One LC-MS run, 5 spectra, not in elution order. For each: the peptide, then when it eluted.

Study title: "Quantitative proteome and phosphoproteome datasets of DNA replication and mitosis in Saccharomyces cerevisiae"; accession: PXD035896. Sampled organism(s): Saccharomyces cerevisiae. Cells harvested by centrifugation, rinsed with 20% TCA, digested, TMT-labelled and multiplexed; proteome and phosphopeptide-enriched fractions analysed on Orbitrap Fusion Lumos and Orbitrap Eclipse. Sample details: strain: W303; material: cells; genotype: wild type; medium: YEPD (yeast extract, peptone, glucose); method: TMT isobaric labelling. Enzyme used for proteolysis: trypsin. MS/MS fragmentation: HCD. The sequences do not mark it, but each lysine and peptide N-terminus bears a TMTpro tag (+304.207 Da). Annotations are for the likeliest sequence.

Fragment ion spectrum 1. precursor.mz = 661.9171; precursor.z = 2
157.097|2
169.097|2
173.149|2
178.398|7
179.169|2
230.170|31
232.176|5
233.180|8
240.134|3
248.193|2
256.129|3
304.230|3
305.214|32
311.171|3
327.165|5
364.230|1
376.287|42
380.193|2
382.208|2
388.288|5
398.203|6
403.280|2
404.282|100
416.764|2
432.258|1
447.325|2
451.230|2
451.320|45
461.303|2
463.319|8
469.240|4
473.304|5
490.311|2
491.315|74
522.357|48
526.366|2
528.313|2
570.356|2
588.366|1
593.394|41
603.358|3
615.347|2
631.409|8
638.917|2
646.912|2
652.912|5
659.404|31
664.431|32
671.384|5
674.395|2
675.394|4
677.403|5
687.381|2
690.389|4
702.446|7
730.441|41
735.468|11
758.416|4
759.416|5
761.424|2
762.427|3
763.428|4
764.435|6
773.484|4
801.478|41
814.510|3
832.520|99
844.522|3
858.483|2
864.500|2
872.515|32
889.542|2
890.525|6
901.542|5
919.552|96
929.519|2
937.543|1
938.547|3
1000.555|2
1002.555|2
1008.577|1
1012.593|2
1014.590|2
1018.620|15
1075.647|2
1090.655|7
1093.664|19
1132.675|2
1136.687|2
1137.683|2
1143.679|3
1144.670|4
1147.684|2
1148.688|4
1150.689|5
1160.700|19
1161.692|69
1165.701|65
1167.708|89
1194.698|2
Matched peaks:
451.320 → y1 +K
522.357 → y2 +A
593.394 → y3 +A
664.431 → y4 +A
735.468 → y5 +A
832.520 → y6 +P
416.764 → y6^2
919.552 → y7 +S
404.282 → b1 +V
491.315 → b2 +S
588.366 → b3 +P
659.404 → b4 +A
730.441 → b5 +A
801.478 → b6 +A
872.515 → b7 +A
901.542 → y7-18
473.304 → b2-18
570.356 → b3-18
376.287 → a1
463.319 → a2
631.409 → a4
702.446 → a5
773.484 → a6
844.522 → a7
652.912 → parent-18^2
169.097 → internal PA
240.134 → internal PAA
256.129 → internal SPA
311.171 → internal PAAA
327.165 → internal SPAA
382.208 → internal PAAAA
305.214 → intact tag
Match: VSPAAAAK
Est. probability: 99%
Next best: none
RT: 8.9 min

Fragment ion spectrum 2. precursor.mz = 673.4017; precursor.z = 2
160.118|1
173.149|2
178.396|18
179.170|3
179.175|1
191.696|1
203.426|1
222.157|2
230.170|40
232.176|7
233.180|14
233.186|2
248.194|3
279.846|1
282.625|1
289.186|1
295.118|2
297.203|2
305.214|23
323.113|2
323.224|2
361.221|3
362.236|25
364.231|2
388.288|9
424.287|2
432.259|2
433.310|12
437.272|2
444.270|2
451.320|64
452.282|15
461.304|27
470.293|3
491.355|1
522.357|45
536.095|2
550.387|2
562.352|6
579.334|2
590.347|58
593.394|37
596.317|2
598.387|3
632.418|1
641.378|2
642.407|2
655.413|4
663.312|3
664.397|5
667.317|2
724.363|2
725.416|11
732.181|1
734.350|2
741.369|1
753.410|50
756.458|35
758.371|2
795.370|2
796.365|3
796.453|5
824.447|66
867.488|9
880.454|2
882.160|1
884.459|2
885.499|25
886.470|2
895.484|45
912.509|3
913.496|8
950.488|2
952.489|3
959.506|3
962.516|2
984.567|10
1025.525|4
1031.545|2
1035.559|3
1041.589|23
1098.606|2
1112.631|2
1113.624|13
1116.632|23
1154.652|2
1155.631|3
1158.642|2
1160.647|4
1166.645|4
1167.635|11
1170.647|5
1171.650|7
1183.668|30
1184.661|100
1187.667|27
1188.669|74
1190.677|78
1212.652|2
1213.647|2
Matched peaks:
451.320 → y1 +K
522.357 → y2 +A
593.394 → y3 +A
756.458 → y4 +Y
885.499 → y5 +E
984.567 → y6 +V
362.236 → b1 +G
461.304 → b2 +V
590.347 → b3 +E
753.410 → b4 +Y
824.447 → b5 +A
895.484 → b6 +A
867.488 → y5-18
433.310 → a2
562.352 → a3
725.416 → a4
796.453 → a5
664.397 → parent-18^2
305.214 → intact tag
Match: GVEYAAK
Est. probability: 99%
Next best: none
RT: 9.3 min

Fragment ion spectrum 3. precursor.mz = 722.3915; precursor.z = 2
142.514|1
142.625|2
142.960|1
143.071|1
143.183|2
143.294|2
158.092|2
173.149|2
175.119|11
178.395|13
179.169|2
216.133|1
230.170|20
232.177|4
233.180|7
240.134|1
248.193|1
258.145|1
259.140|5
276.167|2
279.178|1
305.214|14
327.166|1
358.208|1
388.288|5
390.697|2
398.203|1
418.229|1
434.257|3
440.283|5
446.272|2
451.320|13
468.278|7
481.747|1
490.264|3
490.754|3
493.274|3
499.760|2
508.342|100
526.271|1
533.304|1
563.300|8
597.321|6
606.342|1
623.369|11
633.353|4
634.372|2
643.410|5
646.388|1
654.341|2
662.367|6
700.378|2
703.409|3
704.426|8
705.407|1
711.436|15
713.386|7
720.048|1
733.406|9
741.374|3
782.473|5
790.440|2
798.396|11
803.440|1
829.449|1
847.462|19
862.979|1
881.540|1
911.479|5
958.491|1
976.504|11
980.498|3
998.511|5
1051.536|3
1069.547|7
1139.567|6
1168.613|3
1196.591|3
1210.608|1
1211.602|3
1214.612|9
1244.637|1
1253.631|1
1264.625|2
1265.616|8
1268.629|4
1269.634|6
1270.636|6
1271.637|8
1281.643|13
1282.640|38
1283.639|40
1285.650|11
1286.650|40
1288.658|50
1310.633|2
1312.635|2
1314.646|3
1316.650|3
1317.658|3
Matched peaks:
175.119 → y1 +R
276.167 → y2 +T
446.272 → y4 +AV
533.304 → y5 +S
646.388 → y6 +L
703.409 → y7 +G
790.440 → y8 +S
847.462 → y9 +G
976.504 → y10 +E
468.278 → b1 +Y
597.321 → b2 +E
654.341 → b3 +G
741.374 → b4 +S
798.396 → b5 +G
911.479 → b6 +L
998.511 → b7 +S
1069.547 → b8 +A
1168.613 → b9 +V
158.092 → y1-17
259.140 → y2-17
358.208 → y3-17
829.449 → y9-18
958.491 → y10-18
980.498 → b7-18
1051.536 → b8-18
440.283 → a1
713.386 → parent-18^2
305.214 → intact tag
Match: YEGSGLSAVTR
Est. probability: 99%
Next best: none
RT: 11.7 min

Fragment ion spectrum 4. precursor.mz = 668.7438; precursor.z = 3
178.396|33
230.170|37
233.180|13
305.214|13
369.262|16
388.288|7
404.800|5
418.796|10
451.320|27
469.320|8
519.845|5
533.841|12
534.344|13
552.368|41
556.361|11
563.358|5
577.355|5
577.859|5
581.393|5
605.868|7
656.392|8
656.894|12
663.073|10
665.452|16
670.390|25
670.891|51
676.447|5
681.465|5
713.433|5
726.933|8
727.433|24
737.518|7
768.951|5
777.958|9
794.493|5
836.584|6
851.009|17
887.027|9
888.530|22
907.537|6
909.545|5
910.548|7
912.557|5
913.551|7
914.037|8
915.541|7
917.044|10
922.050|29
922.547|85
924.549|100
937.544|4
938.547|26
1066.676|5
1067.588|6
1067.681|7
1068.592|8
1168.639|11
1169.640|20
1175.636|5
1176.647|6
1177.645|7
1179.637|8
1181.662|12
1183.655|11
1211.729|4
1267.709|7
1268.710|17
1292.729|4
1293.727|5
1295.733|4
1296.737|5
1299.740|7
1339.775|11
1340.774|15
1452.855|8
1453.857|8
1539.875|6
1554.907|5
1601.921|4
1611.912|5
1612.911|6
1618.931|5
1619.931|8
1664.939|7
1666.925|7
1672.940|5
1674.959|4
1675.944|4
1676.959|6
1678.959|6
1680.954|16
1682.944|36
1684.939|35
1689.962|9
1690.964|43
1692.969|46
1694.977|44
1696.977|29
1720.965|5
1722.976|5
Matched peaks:
451.320 → y1 +K
552.368 → y2 +T
665.452 → y3 +I
794.493 → y4 +E
938.547 → y6 +SG
1067.588 → y7 +E
1168.639 → y8 +T
1267.709 → y9 +V
737.518 → b1 +K
369.262 → b1^2
836.584 → b2 +V
418.796 → b2^2
469.320 → b3^2 +T
1066.676 → b4 +E
533.841 → b4^2
577.355 → b5^2 +S
605.868 → b6^2 +G
1339.775 → b7 +E
670.390 → b7^2
1452.855 → b8 +I
726.933 → b8^2
663.073 → parent-17^3
305.214 → intact tag
534.344 → b4^2 isotope
577.859 → b5^2 isotope
1068.592 → y7 isotope
1340.774 → b7 isotope
1453.857 → b8 isotope
Match: KVTESGEITK
Est. probability: 99%
Next best: none
RT: 11.6 min

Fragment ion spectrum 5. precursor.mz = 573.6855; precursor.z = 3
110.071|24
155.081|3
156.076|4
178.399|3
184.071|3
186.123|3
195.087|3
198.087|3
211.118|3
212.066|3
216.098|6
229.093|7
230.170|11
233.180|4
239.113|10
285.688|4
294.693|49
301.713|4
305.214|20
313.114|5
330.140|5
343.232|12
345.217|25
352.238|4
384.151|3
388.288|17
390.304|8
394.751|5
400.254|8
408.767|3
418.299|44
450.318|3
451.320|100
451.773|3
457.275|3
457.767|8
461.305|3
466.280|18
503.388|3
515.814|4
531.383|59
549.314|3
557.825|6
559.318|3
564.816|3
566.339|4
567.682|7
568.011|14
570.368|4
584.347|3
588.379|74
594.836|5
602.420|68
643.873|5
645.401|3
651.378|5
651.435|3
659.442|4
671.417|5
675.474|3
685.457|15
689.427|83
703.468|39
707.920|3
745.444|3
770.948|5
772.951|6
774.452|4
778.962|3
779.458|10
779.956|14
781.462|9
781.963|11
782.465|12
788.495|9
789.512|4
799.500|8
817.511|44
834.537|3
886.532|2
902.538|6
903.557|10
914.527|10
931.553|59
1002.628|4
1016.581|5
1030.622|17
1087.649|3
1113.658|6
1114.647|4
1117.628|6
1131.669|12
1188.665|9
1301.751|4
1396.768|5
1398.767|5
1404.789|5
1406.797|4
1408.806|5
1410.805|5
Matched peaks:
451.320 → y1 +K
588.379 → y2 +H
294.693 → y2^2
689.427 → y3 +T
345.217 → y3^2
788.495 → y4 +V
394.751 → y4^2
902.538 → y5 +N
451.773 → y5^2
1016.581 → y6 +N
1117.628 → y7 +T
559.318 → y7^2
1188.665 → y8 +A
594.836 → y8^2
1301.751 → y9 +I
651.378 → y9^2
418.299 → b1 +L
531.383 → b2 +I
602.420 → b3 +A
703.468 → b4 +T
817.511 → b5 +N
931.553 → b6 +N
1030.622 → b7 +V
1131.669 → b8 +T
570.368 → y2-18
671.417 → y3-18
685.457 → b4-18
799.500 → b5-18
914.527 → b6-17
1113.658 → b8-18
1114.647 → b8-17
390.304 → a1
503.388 → a2
675.474 → a4
789.512 → a5
903.557 → a6
1002.628 → a7
567.682 → parent-18^3
568.011 → parent-17^3
198.087 → internal TN-18
211.118 → internal TH-28
216.098 → internal TN
229.093 → internal NN
239.113 → internal TH
330.140 → internal TNN
110.071 → immonium H
305.214 → intact tag
Match: LIATNNVTHK
Est. probability: 99%
Next best: none
RT: 15.3 min